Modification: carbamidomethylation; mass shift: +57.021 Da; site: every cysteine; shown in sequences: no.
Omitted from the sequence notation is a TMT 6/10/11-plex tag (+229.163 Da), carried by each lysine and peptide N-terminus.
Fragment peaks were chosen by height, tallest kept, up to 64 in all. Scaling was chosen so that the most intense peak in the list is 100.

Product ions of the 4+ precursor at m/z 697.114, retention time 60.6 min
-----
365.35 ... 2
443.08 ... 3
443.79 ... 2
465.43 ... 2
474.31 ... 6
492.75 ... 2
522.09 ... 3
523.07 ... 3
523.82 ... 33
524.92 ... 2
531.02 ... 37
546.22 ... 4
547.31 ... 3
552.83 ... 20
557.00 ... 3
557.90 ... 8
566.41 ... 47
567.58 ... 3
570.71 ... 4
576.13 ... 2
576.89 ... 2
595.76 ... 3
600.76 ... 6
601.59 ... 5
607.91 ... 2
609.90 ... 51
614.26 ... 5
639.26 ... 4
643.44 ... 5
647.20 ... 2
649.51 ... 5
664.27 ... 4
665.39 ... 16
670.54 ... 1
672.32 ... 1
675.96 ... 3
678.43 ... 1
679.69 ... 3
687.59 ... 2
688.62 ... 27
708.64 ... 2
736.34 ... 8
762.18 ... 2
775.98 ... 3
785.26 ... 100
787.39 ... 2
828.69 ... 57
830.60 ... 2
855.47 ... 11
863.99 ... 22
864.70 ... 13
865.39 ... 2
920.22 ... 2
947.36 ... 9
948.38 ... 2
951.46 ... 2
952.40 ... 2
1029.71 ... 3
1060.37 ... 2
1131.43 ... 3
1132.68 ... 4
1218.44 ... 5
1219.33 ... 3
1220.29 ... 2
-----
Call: ASSATDGQLASPGENGEVRPGQAK (confidence 90%)
Modifications: only the fixed ones
Chemical formula: C110[13C]8H195N33[15N]2O42
Monoisotopic mass: 2784.4408 Da
Intensity explained: 25%
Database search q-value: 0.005
Observed mass: 2784.427 Da
Order not fixed by the main ion series: A1-A4, T5-Q8, P12-K24
Assignments:
531.02 → b9++
546.22 → b4
566.41 → b10++
609.90 → b11++
947.36 → b8
948.38 → b8 isotope

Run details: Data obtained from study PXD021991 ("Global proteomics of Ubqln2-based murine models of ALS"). The study's record names Homo sapiens and Mus musculus. Experimental condition: material: hippocampus; tmt channels: Ubqln2 knockout and wild type littermates mixed; method: TMT10-plex SPS-MS3, Orbitrap Fusion; fraction: 8. The proteins were cleaved with trypsin. For these spectra the fragmentation method was CID. Fragments were measured at unit resolution, so match them within 0.5 m/z.